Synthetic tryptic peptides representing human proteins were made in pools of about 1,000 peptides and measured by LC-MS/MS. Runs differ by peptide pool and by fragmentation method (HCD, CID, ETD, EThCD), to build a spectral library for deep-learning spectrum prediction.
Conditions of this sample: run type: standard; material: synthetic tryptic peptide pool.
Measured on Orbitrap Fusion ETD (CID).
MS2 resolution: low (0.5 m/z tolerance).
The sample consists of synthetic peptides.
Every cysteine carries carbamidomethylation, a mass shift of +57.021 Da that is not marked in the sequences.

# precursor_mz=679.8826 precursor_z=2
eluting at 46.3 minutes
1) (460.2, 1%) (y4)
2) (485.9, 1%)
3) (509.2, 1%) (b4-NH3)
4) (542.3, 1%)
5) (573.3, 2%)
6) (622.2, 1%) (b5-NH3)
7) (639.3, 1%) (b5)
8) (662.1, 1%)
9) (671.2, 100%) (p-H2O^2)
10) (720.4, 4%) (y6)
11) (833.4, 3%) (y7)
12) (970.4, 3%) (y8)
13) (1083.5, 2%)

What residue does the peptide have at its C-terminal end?
R = arginine.

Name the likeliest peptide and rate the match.
* QFLHLFLVEGR (very high, 99%)